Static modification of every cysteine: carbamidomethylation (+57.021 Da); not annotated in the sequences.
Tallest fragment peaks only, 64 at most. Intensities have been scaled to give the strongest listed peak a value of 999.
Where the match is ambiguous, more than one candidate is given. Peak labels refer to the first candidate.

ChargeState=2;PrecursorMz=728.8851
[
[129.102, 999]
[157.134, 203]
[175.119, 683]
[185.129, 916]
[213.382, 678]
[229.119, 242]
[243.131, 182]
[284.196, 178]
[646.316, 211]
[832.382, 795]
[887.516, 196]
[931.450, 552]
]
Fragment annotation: 175.119 = y1; 646.316 = y6; 832.382 = y8; 931.450 = y9; 185.129 = b2; 284.196 = b3; 157.134 = a2; 229.119 = internal VE
Possible identities:
1. IAVEIVGEGGDLER - 90%
Modified residues: none | Theoretical neutral mass: 1455.7569 Da | Cleavages seen: 6 of 13 | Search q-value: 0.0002 | Observed mass: 1455.756 Da | Stretches of unproven order: I1-A2, E4-I5, G7-E8, G9-E13

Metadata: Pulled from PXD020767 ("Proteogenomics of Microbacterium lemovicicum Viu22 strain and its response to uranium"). Biological source: Microbacterium sp. LEw-1055. Proteins separated by SDS-PAGE, bands sliced and digested with trypsin; peptides analysed by nanoLC-MS/MS on a Q Exactive HF with a 180-min gradient. The sample: strain: Viu22. Protein cleavage by trypsin. Measurements were performed with Q Exactive HF as the instrument.